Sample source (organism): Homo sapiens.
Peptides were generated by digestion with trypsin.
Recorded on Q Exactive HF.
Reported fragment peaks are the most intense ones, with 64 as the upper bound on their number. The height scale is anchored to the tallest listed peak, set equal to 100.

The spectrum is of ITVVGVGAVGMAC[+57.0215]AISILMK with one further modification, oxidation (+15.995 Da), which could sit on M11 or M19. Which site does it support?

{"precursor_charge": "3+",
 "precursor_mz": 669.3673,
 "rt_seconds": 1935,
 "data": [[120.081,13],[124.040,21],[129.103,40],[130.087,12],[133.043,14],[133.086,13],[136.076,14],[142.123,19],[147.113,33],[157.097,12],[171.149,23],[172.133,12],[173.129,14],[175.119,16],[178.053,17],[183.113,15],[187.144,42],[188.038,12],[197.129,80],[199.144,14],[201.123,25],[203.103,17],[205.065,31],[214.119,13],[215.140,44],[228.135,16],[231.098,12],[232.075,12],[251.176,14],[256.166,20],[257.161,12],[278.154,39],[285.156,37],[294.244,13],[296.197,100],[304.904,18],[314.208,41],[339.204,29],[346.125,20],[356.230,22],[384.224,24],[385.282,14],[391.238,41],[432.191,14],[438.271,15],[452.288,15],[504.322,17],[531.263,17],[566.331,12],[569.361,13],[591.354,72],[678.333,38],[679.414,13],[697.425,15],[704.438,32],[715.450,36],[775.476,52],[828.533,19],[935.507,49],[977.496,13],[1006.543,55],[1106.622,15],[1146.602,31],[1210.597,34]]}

Result: site M11, ITVVGVGAVGM[+15.9949]AC[+57.0215]AISILMK. It is M11, and not M19, that fits y5 at 591.354, y7 at 775.476 and y9 at 1006.543.

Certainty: 99%
Marked peaks:
129.10  y1-18
130.09  y1-17
133.04  imm C(cam)
147.11  y1
157.10  VG internal
171.15  VV-28 internal
173.13  TV-28 internal
183.11  TV-18 internal
187.14  a2
197.13  b2-18
199.14  VV internal
201.12  TV internal
205.07  GM[+15.9949] internal
214.12  GVG internal
215.14  b2
228.14  VGA internal
232.08  AC[+57.0215] internal
256.17  VVG internal
278.15  y2
285.16  GVGA internal
296.20  b3-18
314.21  b3
391.24  y3
432.19  C[+57.0215]AIS internal
452.29  b5-18
504.32  y4
569.36  b6
591.35  y5
679.41  b8-18
697.43  b8
704.44  y6
775.48  y7
935.51  y8
1006.54  y9
1146.60  y11-64
1210.60  y11